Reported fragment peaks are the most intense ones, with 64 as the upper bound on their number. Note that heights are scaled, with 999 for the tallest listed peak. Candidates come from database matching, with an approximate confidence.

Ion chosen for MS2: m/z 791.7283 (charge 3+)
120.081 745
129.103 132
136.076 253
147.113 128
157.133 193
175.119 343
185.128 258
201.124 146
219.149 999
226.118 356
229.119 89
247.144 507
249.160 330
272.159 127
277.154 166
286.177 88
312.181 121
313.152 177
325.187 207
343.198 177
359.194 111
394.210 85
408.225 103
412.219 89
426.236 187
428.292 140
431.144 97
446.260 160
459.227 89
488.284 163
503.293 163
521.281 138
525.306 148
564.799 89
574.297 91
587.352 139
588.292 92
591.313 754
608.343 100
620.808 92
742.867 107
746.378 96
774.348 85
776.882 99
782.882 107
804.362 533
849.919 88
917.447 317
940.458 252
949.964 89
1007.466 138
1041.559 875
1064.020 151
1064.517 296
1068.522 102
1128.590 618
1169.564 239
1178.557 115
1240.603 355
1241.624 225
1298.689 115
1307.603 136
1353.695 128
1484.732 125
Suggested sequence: FVLDEADVMIATQGHQDQSIR 0.99
Calculated mass: 2372.1431 Da
Precursor error: +8.4 ppm
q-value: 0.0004
Observed mass: 2372.163 Da
Termini: one end was not made by the enzyme
Stretches of unproven order: F1-V2, E5-A6, D7-V8, G14-H15, Q16-D17, Q18-I20
Ions assigned: {"y1": 175.119, "y4": 503.293, "y6": 746.378, "y8": 940.458, "y9": 1068.522, "y10": 1169.564, "y11": 1240.603, "y11^2": 620.808, "y12": 1353.695, "y13": 1484.732, "y13^2": 742.867, "y15^2": 849.919, "y17^2": 949.964, "y18^2": 1007.466, "y19^2": 1064.020, "b2": 247.144, "a2": 219.149, "internal-IAT": 286.177, "internal-DEAD": 431.144, "internal-DVMI": 459.227, "imm(F)": 120.081, "y19^2 isotope": 1064.517}

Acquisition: Source organism: Homo sapiens. The sample: strain: HBMEC (human brain microvascular endothelial cells). Proteins were cut into peptides with trypsin. Instrument used: Q Exactive HF. Fragmentation used: HCD.